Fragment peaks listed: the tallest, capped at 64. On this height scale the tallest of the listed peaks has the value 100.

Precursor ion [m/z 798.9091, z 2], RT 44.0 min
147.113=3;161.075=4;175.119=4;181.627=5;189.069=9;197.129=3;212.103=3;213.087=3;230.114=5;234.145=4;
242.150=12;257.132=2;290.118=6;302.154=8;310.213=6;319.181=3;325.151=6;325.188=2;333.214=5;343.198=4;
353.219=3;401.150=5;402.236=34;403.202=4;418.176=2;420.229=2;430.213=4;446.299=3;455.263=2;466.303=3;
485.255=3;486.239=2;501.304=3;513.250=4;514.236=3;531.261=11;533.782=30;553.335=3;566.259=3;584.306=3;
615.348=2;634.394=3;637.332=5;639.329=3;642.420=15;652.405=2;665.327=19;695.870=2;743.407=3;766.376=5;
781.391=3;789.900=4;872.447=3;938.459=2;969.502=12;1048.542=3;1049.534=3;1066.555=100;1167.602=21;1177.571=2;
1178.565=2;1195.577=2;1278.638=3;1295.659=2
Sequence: GMLQTPPEQNVPASK (prob. 99%)
Modified residues: none
Formula: C68H113N19O23S
Calculated mass: 1595.7977 Da
Mass error: +3.7 ppm
Explained intensity: 76%
Cleavages seen: 12 of 14
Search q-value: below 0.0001
Precursor neutral mass: 1595.804 Da
Residues the ladder does not order: G1-M2, P12-A13
Fragment annotation:
147.113=3 = y1;161.075=4 = a2;175.119=4 = unknown;181.627=5 = unknown;189.069=9 = b2;197.129=3 = int VP;212.103=3 = int QT-H2O;213.087=3 = unknown;230.114=5 = int QT;234.145=4 = y2;
242.150=12 = int LQ;257.132=2 = unknown;290.118=6 = unknown;302.154=8 = b3;310.213=6 = unknown;319.181=3 = unknown;325.151=6 = unknown;325.188=2 = int LQT-H2O;333.214=5 = unknown;343.198=4 = int LQT;
353.219=3 = unknown;401.150=5 = unknown;402.236=34 = y4;403.202=4 = unknown;418.176=2 = unknown;420.229=2 = unknown;430.213=4 = b4;446.299=3 = unknown;455.263=2 = unknown;466.303=3 = unknown;
485.255=3 = y9^2;486.239=2 = unknown;501.304=3 = y5;513.250=4 = b5-H2O;514.236=3 = b5-NH3;531.261=11 = b5;533.782=30 = y10^2;553.335=3 = unknown;566.259=3 = int PPEQN;584.306=3 = y11^2;
615.348=2 = y6;634.394=3 = unknown;637.332=5 = unknown;639.329=3 = y12-H2O^2;642.420=15 = unknown;652.405=2 = unknown;665.327=19 = int PPEQNV;695.870=2 = y13-H2O^2;743.407=3 = y7;766.376=5 = unknown;
781.391=3 = unknown;789.900=4 = prec-H2O^2;872.447=3 = y8;938.459=2 = unknown;969.502=12 = y9;1048.542=3 = y10-H2O;1049.534=3 = y10-NH3;1066.555=100 = y10;1167.602=21 = y11;1177.571=2 = b11-H2O;
1178.565=2 = b11-H2O+i;1195.577=2 = b11;1278.638=3 = y12-NH3;1295.659=2 = y12

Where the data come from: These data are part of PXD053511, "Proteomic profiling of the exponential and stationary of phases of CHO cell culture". Sample origin: Cricetulus griseus. Recorded for this sample: strain: CHO-K1GS (non-antibody producing); material: cell pellet; medium: CD FortiCHO with 4 mM L-glutamine; treatment: cycloheximide before harvest; dose: 100 µg/ml for 5 min; time: 96 h (exponential phase). Cleavage enzyme: trypsin. Instrument = Orbitrap Eclipse; fragmentation = HCD.